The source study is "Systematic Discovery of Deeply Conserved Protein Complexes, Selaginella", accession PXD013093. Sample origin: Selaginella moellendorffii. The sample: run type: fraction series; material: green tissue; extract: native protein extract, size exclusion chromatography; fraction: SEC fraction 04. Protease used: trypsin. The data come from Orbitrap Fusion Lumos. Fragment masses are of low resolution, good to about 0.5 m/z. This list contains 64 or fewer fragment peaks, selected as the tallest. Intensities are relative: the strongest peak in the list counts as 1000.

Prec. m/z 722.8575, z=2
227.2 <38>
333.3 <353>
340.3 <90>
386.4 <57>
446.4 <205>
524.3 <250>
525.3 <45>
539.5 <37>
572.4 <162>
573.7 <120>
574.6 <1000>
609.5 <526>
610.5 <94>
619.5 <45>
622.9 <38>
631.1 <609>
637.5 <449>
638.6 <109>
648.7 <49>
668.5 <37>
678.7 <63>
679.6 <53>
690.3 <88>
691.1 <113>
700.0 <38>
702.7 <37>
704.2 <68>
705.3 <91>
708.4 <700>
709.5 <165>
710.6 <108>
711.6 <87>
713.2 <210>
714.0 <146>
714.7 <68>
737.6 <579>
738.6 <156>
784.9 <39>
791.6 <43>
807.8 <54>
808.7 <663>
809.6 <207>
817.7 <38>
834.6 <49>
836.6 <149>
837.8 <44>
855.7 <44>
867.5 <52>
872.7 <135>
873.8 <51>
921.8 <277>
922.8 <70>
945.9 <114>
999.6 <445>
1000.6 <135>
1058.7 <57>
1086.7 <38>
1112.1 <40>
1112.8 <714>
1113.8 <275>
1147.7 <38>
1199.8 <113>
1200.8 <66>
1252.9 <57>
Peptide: (pyro)-QGEPELAQYISAR [near certain]
Molecular formula: C63H97N17O22
Calculated mass: 1443.6994 Da
Mass error: +0.7 ppm
Share of listed intensity explained: 71%
Backbone bonds with an ion: 8 of 12
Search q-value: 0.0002
Precursor neutral mass: 1443.700 Da
Order not fixed by the main ion series: Q1-E3, P4-E5, A12-R13
What each peak is:
  333.3 y3
  446.4 y4
  524.3 b5
  525.3 b5 13C
  574.6 y10^2
  609.5 y5
  610.5 y5 13C
  619.5 b6-18
  637.5 b6
  638.6 b6 13C
  708.4 b7
  709.5 b7 13C
  737.6 y6
  738.6 y6 13C
  791.6 y7-17
  808.7 y7
  809.6 y7 13C
  836.6 b8
  921.8 y8
  922.8 y8 13C
  999.6 b9
  1000.6 b9 13C
  1112.8 b10
  1113.8 b10 13C
  1147.7 y10
  1199.8 b11
  1200.8 b11 13C